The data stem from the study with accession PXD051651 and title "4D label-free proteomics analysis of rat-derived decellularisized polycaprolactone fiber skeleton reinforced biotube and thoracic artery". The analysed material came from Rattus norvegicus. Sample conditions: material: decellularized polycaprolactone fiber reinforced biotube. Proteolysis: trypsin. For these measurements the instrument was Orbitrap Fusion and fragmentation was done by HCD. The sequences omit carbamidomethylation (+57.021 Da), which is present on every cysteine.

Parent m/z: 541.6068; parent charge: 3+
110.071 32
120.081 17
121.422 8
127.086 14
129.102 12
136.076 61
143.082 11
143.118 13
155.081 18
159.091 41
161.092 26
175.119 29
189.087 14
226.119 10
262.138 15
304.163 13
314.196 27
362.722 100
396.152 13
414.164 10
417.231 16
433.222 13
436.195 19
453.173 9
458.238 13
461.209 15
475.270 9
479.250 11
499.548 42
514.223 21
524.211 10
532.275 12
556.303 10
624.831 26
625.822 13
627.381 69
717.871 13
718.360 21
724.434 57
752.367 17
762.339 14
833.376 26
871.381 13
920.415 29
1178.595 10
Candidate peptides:
1. STWHYSHPPLLER 99%
Precursor mass error: -1.0 ppm; Matched intensity: 52%; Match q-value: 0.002; Protein match: CAAX prenyl protease (Zmpste24, A6IS04); Residues: 453-465; Organism: Rattus norvegicus; Observed mass: 1621.799 Da; Termini: one end was not made by the enzyme
Peak annotations:
y_6²⁺: 362.722
y_5: 627.381
Imm-Y: 136.076
y_6: 724.434
Imm-W: 159.091
Imm-H: 110.071
y_1: 175.119
y_5²⁺: 314.196
y_10²⁺: 624.831
a_2: 161.092
b_2: 189.087
y_2: 304.163
y_11²⁺: 717.871
y_9²⁺: 556.303